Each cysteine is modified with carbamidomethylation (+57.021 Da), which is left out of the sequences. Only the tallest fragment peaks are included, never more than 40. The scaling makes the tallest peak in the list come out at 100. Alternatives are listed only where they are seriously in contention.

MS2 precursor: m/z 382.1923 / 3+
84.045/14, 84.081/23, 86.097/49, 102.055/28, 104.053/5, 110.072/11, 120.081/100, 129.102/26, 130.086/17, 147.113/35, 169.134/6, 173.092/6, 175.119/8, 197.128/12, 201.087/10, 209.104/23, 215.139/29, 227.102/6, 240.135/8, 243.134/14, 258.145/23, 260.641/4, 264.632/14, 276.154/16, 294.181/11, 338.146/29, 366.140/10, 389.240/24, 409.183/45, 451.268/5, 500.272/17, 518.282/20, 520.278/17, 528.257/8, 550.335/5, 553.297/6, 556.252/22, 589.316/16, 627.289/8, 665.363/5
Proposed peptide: AHEAFAELEK (confident, 99%)
PTMs: none | Calculated monoisotopic mass: 1143.5560 Da | Share of listed intensity explained: 83% | Backbone bonds with an ion: 8 of 9 | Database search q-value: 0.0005 | Order not shown by the fragments: A1-H2
Peaks accounted for:
84.05,immonium E-H2O
84.08,immonium K-NH3
86.10,immonium L/I
102.06,immonium E
110.07,immonium H
120.08,immonium F
129.10,y1-H2O+
130.09,y1-NH3+
147.11,y1+
173.09,int(EA-CO)
201.09,int(EA)
209.10,b2+
215.14,int(EL-CO)
243.13,int(EL)
258.15,y2-H2O+
276.15,y2+
338.15,b3+
389.24,y3+
409.18,b4+
500.27,y4-H2O+
518.28,y4+
528.26,y9-H2O++
556.25,b5+
589.32,y5+
627.29,b6+

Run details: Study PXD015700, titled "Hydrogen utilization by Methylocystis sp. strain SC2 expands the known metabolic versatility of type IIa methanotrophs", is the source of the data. The sample was taken from Methylocystis hydrogenophila. Cell pellets lysed by sonication in 2% sodium deoxycholate with TCEP at 95 °C, alkylated with iodoacetamide, digested with LysC and trypsin, SDC removed with TFA, C18 desalted; label-free LC-MS/MS on Q Exactive. Experimental condition: strain: SC2; material: cells. Proteolytic enzyme: trypsin. MS used: Q Exactive.